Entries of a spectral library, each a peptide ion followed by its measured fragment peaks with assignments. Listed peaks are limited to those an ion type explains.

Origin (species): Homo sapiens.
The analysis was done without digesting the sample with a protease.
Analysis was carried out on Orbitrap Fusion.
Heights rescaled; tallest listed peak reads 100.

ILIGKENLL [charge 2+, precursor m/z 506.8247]
mz 84.081 abund 5 "imm K-NH3"
mz 86.097 abund 68 "imm L/I"
mz 132.102 abund 6 "y1"
mz 186.124 abund 5 "int(GK)"
mz 199.181 abund 38 "a2"
mz 200.140 abund 2 "int(NL-CO)"
mz 227.176 abund 33 "b2"
mz 228.135 abund 1 "int(NL)"
mz 244.093 abund 2 "int(EN)"
mz 245.186 abund 1 "y2"
mz 297.156 abund 2 "int(GKE-H2O)"
mz 299.208 abund 2 "int(IGK)"
mz 315.167 abund 2 "int(GKE)"
mz 340.260 abund 3 "b3"
mz 357.177 abund 1 "int(ENL)"
mz 428.252 abund 6 "int(IGKE)"
mz 429.210 abund 1 "int(GKEN)"
mz 485.272 abund 1 "int(KENL)"
mz 616.368 abund 2 "y5"
mz 655.379 abund 17 "y6-H2O"
mz 673.389 abund 28 "y6"
mz 740.468 abund 2 "a7"
mz 751.436 abund 2 "b7-NH3"
mz 768.460 abund 16 "b7"
mz 786.473 abund 100 "y7"
mz 853.551 abund 5 "a8"
mz 881.547 abund 21 "b8"
mz 899.557 abund 15 "y8"
mz 1012.642 abund 96 "parent"
Reliability: fairly high
Next best: ILINKADLL (very low)

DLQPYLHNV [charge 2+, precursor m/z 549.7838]
mz 84.044 abund 14 "imm Q-NH3"
mz 86.097 abund 61 "imm L/I"
mz 110.072 abund 21 "imm H"
mz 136.076 abund 20 "imm Y"
mz 201.124 abund 57 "a2"
mz 229.119 abund 16 "b2"
mz 233.129 abund 5 "y4-NH3²⁺"
mz 357.178 abund 14 "b3"
mz 369.190 abund 10 "y3"
mz 374.210 abund 4 "int(PYL)"
mz 427.213 abund 4 "y7-NH3²⁺"
mz 435.727 abund 6 "y7²⁺"
mz 511.268 abund 4 "int(PYLH)"
mz 625.312 abund 5 "int(PYLHN)"
mz 725.366 abund 4 "y6-NH3"
mz 742.390 abund 100 "y6"
mz 853.418 abund 24 "y7-NH3"
mz 867.433 abund 4 "b7"
mz 870.450 abund 7 "y7"
Reliability: fairly high

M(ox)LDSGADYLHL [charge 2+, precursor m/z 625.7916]
mz 110.071 abund 4 "imm H"
mz 197.128 abund 1 "b2-CH4SO"
mz 233.132 abund 6 "a2"
mz 251.150 abund 2 "y2-H2O"
mz 261.127 abund 2 "b2"
mz 269.161 abund 5 "y2"
mz 376.154 abund 2 "b3"
mz 545.309 abund 1 "y4"
mz 660.338 abund 1 "y5"
mz 788.396 abund 3 "y7"
mz 875.426 abund 4 "y8"
mz 972.438 abund 1 "y9-H2O"
mz 990.454 abund 10 "y9"
mz 1250.574 abund 100 "parent"
Reliability: high

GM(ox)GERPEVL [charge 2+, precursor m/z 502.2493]
mz 86.096 abund 10 "imm L/I"
mz 132.102 abund 8 "y1"
mz 141.066 abund 4 "b2-CH4SO"
mz 205.065 abund 4 "b2"
mz 231.171 abund 2 "y2"
mz 343.174 abund 2 "int(GER)"
mz 457.267 abund 2 "y4"
mz 483.232 abund 1 "b5-CH4SO"
mz 547.230 abund 2 "b5"
mz 613.369 abund 3 "y5"
mz 709.330 abund 8 "b7-CH4SO"
mz 742.413 abund 3 "y6"
mz 773.333 abund 13 "b7"
mz 799.434 abund 41 "y7"
mz 808.395 abund 3 "b8-CH4SO"
mz 844.398 abund 10 "a8"
mz 872.397 abund 34 "b8"
mz 1003.491 abund 100 "parent"
Reliability: high